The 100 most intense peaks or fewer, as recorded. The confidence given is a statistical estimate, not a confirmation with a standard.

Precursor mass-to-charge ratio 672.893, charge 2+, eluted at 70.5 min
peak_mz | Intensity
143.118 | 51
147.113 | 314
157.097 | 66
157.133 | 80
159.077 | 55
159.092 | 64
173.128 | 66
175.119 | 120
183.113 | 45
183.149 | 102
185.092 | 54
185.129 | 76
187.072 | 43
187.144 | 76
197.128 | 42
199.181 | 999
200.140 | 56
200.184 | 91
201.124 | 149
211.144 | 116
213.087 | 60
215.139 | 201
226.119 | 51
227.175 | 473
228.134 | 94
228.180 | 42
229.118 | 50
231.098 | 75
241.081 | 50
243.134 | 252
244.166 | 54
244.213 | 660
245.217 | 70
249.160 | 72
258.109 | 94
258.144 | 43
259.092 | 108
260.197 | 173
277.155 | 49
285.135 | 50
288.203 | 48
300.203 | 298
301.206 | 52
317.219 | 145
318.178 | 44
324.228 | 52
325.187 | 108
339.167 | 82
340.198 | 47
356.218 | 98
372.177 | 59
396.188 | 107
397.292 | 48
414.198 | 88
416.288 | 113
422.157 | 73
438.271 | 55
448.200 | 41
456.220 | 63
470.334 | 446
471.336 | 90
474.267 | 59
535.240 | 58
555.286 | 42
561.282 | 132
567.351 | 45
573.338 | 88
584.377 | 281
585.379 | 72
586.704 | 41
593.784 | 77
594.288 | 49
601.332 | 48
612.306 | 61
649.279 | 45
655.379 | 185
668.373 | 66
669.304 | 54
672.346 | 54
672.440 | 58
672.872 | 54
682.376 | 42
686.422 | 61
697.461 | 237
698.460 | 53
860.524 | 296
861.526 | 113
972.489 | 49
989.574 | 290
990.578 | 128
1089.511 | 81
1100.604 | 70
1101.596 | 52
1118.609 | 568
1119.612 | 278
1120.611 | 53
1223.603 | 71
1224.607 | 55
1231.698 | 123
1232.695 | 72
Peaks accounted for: 199.181 = a2; 1118.609 = y9; 227.175 = b2; 470.334 = y4; 147.113 = y1; 860.524 = y7; 989.574 = y8; 584.377 = y5; 1119.612 = y9 13C; 243.134 = int LE; 697.461 = y6; 215.139 = int LE-CO; 260.197 = y2; 990.578 = y8 13C; 1231.698 = y10; 211.144 = int PI; 861.526 = y7 13C; 325.187 = int INP; 259.092 = int EE; 183.149 = int PI-CO; 356.218 = b3; 228.134 = int IN; 200.184 = a2 13C; 471.336 = y4 13C; 231.098 = int EE-CO; 422.157 = int EEY; 249.160 = int YI-CO; 1232.695 = y10 13C; 585.379 = y5 13C; 1100.604 = y9-H2O; 372.177 = int LEE; 535.240 = int LEEY; 200.140 = int IN-CO; 438.271 = int INPI; 1120.611 = y9 13C2; 698.460 = y6 13C; 324.228 = int PII; 241.081 = int EE-H2O; 277.155 = int YI; 567.351 = y5-NH3; 228.180 = b2 13C
Plausible peptides:
1. ILEEYINPIIK	confident
Modifications: none
Chemical formula: C64H105N13O18
Calculated mass: 1343.7701 Da
Matched intensity: 59%
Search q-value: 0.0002
Organism: Entamoeba histolytica
Precursor neutral mass: 1343.771 Da
Order not shown by the fragments: P8-I9

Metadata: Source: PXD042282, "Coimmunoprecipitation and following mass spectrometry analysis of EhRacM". The sample was taken from Entamoeba histolytica HM-1:IMSS. Sample conditions: strain: HM-1:IMSS; material: trophozoites; genotype: empty vector (pEhEx-HA mock); treatment: DSP crosslinking; medium: BIS medium; extract: anti-HA co-immunoprecipitation eluate. Proteolysis was carried out with trypsin. Instrument of acquisition: Orbitrap Fusion Lumos.